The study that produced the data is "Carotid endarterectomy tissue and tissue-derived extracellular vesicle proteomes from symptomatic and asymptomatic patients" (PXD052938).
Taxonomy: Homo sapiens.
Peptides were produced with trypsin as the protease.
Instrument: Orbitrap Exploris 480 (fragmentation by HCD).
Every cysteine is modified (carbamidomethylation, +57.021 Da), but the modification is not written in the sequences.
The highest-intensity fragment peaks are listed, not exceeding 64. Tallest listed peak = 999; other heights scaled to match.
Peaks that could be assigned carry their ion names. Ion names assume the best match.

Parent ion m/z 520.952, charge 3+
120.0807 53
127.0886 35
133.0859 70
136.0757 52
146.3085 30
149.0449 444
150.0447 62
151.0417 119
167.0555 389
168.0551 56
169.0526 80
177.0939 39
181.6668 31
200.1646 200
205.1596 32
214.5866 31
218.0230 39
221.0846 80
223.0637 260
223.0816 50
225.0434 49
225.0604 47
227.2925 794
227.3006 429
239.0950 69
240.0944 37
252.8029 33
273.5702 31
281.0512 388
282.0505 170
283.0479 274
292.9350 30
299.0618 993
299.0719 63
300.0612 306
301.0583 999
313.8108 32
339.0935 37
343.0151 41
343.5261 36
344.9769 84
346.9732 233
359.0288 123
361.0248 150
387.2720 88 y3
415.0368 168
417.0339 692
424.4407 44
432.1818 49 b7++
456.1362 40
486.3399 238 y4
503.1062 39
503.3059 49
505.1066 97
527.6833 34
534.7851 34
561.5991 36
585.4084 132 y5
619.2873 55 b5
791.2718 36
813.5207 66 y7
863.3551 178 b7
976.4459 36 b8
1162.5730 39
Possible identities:
- RDTM[Oxidation]VEDLVVLVR | 90%
Modified residues: oxidation on M4
Matched intensity: 9%
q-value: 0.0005
Taxon: Homo sapiens